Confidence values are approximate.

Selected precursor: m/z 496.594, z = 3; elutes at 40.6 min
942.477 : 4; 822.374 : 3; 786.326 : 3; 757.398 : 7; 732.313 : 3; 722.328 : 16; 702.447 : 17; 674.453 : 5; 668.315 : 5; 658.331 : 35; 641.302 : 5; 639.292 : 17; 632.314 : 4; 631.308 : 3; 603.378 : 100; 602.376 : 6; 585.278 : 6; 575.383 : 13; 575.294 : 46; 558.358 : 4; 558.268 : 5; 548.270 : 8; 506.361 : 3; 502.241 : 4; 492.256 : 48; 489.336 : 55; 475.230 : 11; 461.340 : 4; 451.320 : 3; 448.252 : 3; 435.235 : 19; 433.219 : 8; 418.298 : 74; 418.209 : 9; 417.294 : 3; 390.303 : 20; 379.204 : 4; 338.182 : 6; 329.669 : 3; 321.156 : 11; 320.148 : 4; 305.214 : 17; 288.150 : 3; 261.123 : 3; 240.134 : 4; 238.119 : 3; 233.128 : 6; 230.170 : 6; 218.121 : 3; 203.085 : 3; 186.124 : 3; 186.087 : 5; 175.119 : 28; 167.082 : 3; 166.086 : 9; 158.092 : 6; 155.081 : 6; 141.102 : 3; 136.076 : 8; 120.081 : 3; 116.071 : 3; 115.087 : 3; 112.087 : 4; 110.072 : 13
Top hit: [TMTpro]-LANVM[Oxidation]M[Oxidation]GPYR [almost certain, 99%]
PTMs: a TMTpro tag on the N-terminus, oxidation on M5 and oxidation on M6 | Monoisotopic mass: 1486.7597 Da | Bonds covered: 9 of 9 | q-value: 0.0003 | Source protein: Vinculin (VCL, P18206) | Protein positions: 529-538 | Neutral mass: 1486.760 Da | Residues the ladder does not order: none
Assignments: b3 (603.378); b1 (418.298); b2 (489.336); y4 (492.256); y5-CH4SO (575.294); y1 (175.119); a1 (390.303); y3 (435.235); tag ion (305.214); b4 (702.447); y5 (639.292); y6-CH4SO (722.328); a3 (575.383); y4-NH3 (475.230); y2-NH3 (321.156); y3-NH3 (418.209); immonium Y (136.076); int(PY-CO) (233.128); int(GP) (155.081); y1-NH3 (158.092); y2 (338.182); a4 (674.453); int(AN) (186.087); immonium R-NH3 (112.087); a2 (461.340); y5²⁺ (320.148); y6 (786.326); y5-CH4SO²⁺ (288.150); y3²⁺ (218.121); y4-NH3²⁺ (238.119); int(PY) (261.123)

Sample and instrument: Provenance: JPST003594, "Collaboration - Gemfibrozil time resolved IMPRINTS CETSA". Origin (species): Homo sapiens. Sample details: strain: PC3; fraction: 12. The peptides result from digestion with trypsin. Instrument: Q Exactive (fragmentation by HCD).